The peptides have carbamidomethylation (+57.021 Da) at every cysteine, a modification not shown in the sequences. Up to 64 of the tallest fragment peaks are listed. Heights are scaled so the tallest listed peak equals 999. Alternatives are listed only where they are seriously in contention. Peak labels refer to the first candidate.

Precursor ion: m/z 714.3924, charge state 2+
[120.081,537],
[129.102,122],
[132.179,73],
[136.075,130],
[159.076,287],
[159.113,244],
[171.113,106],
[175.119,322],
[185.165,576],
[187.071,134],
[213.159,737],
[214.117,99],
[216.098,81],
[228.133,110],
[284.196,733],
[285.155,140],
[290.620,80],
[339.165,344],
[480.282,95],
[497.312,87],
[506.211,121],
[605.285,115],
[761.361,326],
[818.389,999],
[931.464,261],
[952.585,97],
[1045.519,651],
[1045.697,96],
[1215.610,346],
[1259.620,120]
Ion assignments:
175.119,y1
506.211,y4
605.285,y5
761.361,y7
818.389,y8
931.464,y9
1045.519,y10
1215.610,y12
213.159,b2
284.196,b3
497.312,b5
480.282,b5-NH3
185.165,a2
171.113,int AV
214.117,int VN
228.133,int NL
285.155,int AVN
Proposed peptide: VLAVNLGGVVNGCR
Posterior probability: 99%
Monoisotopic mass: 1426.7715 Da; Error: -0.9 ppm; Intensity explained: 71%; Stretches of unproven order: V1-L2, G8-V9, N11-C13

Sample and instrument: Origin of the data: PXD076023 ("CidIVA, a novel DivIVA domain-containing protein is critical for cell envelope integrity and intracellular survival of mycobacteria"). Sample details: organism: Mycobacterium smegmatis; material: cell lysate immunoprecipitate; treatment: anti-FLAG pull-down; time: 12 h growth. Protease: trypsin. Spectra were recorded on orbitrap using HCD fragmentation.